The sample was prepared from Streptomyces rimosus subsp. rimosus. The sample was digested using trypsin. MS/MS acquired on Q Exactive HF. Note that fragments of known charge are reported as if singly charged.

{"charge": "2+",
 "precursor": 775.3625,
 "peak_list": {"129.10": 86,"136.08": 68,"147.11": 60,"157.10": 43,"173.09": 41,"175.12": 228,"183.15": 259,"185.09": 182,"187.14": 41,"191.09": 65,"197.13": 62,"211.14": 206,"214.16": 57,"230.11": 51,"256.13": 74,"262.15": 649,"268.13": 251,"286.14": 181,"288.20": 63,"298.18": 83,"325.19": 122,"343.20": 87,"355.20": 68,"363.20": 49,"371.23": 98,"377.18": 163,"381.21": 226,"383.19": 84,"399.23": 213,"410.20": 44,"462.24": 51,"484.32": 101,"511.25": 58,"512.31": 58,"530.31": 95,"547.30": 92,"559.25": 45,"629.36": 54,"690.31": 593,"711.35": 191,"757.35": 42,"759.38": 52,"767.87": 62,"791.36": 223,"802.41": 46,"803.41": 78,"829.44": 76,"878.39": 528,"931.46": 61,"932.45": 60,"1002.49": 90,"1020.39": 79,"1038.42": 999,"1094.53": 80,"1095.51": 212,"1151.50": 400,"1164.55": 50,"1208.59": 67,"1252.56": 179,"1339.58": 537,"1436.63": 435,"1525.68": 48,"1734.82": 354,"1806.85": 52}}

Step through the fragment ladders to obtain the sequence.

The precursor m/z of 775.3625 at charge 2+ translates to a neutral mass of 1548.710 Da.

y ladder from the C-terminus, baseline water + proton = 19.018:
y1 175.12: +156.10 = R
y2 262.15: +87.03 = S
y3 377.18: +115.03 = D
y? 690.31: +313.13 = a stretch that the mass alone does not identify
y? 791.36: +101.05 = T
y? 878.39: +87.03 = S
y? 1038.42: +160.03 = C(+57.02)
y? 1151.50: +113.08 = L/I
y? 1252.56: +101.06 = T
y? 1339.58: +87.02 = S
y? 1436.63: +97.05 = P
MH+ - last y ion: 113.09 = L/I

Start at 1.007 (a proton) and follow the b series from the N-terminus:
b2 211.14: +210.13 = a gap that may be L/I + P (this step gives no order)
b3 298.18: +87.04 = S
b4 399.23: +101.05 = T
b5 512.31: +113.08 = L/I

Reading, N- to C-terminus: LPSTLC[+57.0215]ST{313.13}DSR (unresolved stretches are given as masses). Mass does not tell L from I, so L stands for either.

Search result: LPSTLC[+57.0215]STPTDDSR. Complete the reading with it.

313.13 Da is PTD, whose residues add up to 313.127.
Peptide mass: 1548.709 Da (calculated).

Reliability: firm, 99%
Ion assignments: y(1) +R 175.12, y(2) +S 262.15, y(3) +D 377.18, y(6) +PTD 690.31, y(7) +T 791.36, y(8) +S 878.39, y(9) +C[+57.0215] 1038.42, y(10) +L 1151.50, y(11) +T 1252.56, y(12) +S 1339.58, y(13) +P 1436.63, b(2) +LP 211.14, b(3) +S 298.18, b(4) +T 399.23, b(5) +L 512.31, b(4)-H2O 381.21, a(2) 183.15, a(4) 371.23, a(5) 484.32, int. PS-CO 157.10, int. PS 185.09, int. PST-H2O 268.13, int. PST 286.14, int. PSTLC[+57.0215] 559.25